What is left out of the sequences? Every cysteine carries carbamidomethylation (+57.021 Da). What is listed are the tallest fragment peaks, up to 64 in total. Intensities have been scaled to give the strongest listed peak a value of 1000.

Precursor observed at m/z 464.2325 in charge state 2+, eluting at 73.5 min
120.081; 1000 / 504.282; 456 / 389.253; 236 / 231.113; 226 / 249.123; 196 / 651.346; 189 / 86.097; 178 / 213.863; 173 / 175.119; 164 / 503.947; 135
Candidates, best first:
* EFFDTLR | high
Mods: none; Theoretical neutral mass: 926.4498 Da; Share of listed intensity explained: 82%; Cleavages seen: 4 of 6; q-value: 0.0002; From protein: Glycine dehydrogenase (decarboxylating) (gcvP, A0AAJ5SK22); Residues: 410-416; Precursor neutral mass: 926.450 Da; Residues whose order the peaks leave open: E1-F2, T5-L6
Marked peaks:
86.097 → imm L/I
120.081 → imm F
175.119 → y1
249.123 → a2
389.253 → y3
504.282 → y4
651.346 → y5

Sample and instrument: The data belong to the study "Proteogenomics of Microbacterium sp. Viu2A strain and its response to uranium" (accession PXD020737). This one is from Microbacterium sp. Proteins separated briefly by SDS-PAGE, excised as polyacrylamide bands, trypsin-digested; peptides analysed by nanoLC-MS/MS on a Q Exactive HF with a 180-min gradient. Sample details: strain: Viu2A. Protein digestion was performed with trypsin. The instrument used was Q Exactive HF.